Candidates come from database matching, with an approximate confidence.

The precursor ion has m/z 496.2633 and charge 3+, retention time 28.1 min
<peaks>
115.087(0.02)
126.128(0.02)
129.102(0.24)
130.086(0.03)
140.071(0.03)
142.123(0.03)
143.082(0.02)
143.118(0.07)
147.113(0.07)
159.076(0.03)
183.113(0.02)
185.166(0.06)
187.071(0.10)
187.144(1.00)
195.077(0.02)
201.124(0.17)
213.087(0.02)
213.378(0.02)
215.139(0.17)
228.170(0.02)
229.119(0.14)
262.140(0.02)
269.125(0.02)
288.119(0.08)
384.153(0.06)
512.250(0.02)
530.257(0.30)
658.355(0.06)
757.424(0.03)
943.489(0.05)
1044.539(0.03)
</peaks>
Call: TLVETGEVKPGNDK - very high
Modified residues: none
Molecular formula: C63H107N17O24
Theoretical neutral mass: 1485.7675 Da
Precursor error: +0.4 ppm
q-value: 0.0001
Order taken from the database: T1-L2, V3-E4, G6-E7, P10-N12
Assigned peaks:
| m/z | ion |
|---|---|
| 187.144 | a2 |
| 530.257 | y5 |
| 129.102 | y1-H2O |
| 201.124 | internal VE-CO |
| 215.139 | b2 |
| 229.119 | internal VE |
| 187.071 | internal GE |
| 288.119 | internal ETG |
| 147.113 | y1 |
| 384.153 | internal PGND |
| 658.355 | y6 |
| 943.489 | y9 |
| 1044.539 | y10 |
| 159.076 | internal TG |
| 757.424 | y7 |
| 130.086 | y1-NH3 |
| 228.170 | internal VK |
| 512.250 | y5-H2O |
| 262.140 | y2 |
| 269.125 | internal PGN |

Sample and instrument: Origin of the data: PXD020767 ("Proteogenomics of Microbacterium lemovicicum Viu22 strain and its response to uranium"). Sampled organism(s): Microbacterium sp. LEw-1055. Conditions of this sample: strain: Viu22. Proteolytic enzyme: trypsin. The instrument was Q Exactive HF.